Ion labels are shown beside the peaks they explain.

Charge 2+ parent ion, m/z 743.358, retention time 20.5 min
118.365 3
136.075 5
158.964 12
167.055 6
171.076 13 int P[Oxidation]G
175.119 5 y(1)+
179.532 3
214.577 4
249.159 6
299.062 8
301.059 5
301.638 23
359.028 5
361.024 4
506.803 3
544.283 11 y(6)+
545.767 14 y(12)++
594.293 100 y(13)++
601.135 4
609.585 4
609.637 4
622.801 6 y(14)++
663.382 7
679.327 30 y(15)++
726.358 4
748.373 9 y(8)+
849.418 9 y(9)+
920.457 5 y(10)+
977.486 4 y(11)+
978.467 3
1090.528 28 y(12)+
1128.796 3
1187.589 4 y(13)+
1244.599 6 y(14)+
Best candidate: GAP[Oxidation]GPP[Oxidation]GATGFPGASGR
How sure: strong
Modified residues: oxidation on P3 and oxidation on P6; Formula: C63H96N20O22; Share of listed intensity explained: 68%; Bond coverage: 10 of 16; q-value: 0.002; Organism: Xenopus laevis; Neutral mass: 1484.701 Da

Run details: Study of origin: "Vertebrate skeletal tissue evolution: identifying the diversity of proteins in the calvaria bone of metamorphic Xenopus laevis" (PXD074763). Taxonomy: Xenopus laevis. Stage NF60 calvaria cleaned with collagenase/trypsin and dried, chondroitinase-treated, then extracted sequentially with 4 M guanidine (E1) and 0.5 M EDTA (E2). SP3 cleanup and trypsin digestion, reversed-phase nanoLC on UltiMate 3000 with Q Exactive HF-X, HCD. Recorded for this sample: material: calvaria bone (frontoparietal); time: stage NF60 (metamorphic tadpole). Proteins were cut into peptides with trypsin. Instrument = Q Exactive HF-X; fragmentation = HCD.